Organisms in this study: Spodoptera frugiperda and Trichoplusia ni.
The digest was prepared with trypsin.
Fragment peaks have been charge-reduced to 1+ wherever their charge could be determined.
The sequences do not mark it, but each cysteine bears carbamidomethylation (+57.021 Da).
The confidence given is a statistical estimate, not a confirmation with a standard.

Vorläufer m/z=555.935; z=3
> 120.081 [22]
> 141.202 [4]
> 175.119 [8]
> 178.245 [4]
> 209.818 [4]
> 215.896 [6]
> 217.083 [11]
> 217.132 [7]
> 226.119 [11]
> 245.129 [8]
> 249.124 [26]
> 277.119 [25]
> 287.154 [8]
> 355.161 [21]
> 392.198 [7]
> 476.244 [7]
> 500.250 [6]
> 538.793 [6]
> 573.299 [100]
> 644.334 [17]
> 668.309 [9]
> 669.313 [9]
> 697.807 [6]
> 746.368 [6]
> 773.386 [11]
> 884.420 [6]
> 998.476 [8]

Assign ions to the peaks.
y1 175.119
y4 476.244
y5 573.299
y5++ 287.154
y6 644.334
y7 773.386
y9 998.476
b2 277.119
b5 668.309
y8-NH3 884.420
a2 249.124
int. FP-CO 217.132
int. PQ 226.119
int. FP 245.129
int. PQE 355.161
int. FPF 392.198
imm. F 120.081

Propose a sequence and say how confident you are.
FEFPFPQEAPVSDR (confidence 99%)

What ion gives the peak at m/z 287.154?
At m/z 287.154: y5++, corresponding to the last 5 residues (PVSDR), charge 2+.

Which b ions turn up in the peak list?
b2 and b5.

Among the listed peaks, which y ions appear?
y1, y4, y5, y6, y7 and y9.

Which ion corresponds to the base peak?
The peak at m/z 573.299 belongs to y5, i.e. the last 5 residues (PVSDR), charge 1+.